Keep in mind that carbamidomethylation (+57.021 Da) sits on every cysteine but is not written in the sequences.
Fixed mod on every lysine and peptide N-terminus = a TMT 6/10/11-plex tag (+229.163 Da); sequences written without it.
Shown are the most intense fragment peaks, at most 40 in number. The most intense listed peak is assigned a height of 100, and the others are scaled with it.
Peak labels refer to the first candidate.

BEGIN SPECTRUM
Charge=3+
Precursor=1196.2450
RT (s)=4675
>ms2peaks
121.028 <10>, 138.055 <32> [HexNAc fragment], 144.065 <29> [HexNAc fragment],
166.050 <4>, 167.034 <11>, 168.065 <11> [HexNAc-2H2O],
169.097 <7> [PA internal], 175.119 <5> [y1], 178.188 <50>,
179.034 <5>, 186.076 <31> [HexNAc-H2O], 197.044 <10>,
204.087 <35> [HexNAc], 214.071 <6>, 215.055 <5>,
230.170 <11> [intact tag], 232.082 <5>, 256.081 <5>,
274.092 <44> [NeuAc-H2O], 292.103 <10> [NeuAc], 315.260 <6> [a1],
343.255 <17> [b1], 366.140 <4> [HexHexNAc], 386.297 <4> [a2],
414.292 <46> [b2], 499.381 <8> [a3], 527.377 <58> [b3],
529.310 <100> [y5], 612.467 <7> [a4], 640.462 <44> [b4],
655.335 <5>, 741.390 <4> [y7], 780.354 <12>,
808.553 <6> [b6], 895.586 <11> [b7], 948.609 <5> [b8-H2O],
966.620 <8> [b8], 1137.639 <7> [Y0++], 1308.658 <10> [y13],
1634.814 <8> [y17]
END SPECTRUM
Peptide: LAILPASAPPATSNPDPAVSR with O-linked sugar of composition HexNAc2Hex2NeuAc2 (+1312.455 Da) (unlocalised) 90%

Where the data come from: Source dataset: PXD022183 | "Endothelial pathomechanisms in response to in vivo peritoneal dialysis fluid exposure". Organism of origin: Homo sapiens. Proteolysis was carried out with trypsin. Acquired on Q Exactive with HCD.